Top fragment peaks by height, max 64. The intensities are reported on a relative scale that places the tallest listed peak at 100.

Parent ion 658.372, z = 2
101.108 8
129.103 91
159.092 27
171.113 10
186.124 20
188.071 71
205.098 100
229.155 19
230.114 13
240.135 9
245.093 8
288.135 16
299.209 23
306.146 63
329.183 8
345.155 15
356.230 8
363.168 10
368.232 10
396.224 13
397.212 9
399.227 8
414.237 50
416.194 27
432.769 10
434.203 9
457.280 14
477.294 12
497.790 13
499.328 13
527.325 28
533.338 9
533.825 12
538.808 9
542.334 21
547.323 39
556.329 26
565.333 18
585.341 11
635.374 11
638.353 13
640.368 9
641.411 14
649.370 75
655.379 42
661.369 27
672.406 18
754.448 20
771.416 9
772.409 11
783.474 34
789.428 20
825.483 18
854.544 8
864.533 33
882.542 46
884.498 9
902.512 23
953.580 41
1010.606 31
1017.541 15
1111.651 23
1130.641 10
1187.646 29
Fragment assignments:
205.10,y1 +W
306.15,y2 +T
363.17,y3 +G
434.20,y4 +A
661.37,y6 +KV
789.43,y7 +Q
902.51,y8 +I
1017.54,y9 +D
1187.65,y11 +GL
186.12,b2 +KG
299.21,b3 +L
414.24,b4 +D
527.33,b5 +I
655.38,b6 +Q
783.47,b7 +K
882.54,b8 +V
953.58,b9 +A
477.29,b9(2+)
1010.61,b10 +G
1111.65,b11 +T
556.33,b11(2+)
288.14,y2-18
345.16,y3-18
416.19,y4-18
771.42,y7-18
884.50,y8-18
396.22,b4-18
397.21,b4-17
638.35,b6-17
864.53,b8-18
432.77,b8-18(2+)
547.32,b11-18(2+)
101.11,a1
499.33,a5
854.54,a8
649.37,precursor-18(2+)
171.11,int. GL
230.11,int. AGT
329.18,int. VAGT
356.23,int. QKV
399.23,int. GLDI
159.09,Imm-W
Candidate peptides:
1. KGLDIQKVAGTW (prob. 0.99)
PTMs: none | Share of listed intensity explained: 71% | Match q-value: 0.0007 | Specificity: one end was not made by the enzyme | Order not shown by the fragments: none

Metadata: The sample was obtained from Homo sapiens. The sample: material: sperm; extract: acid-extracted protamines, gel bands of protamine 1 and 2. Digestion: chymotrypsin. The experiment used Orbitrap Fusion Lumos as its mass spectrometer.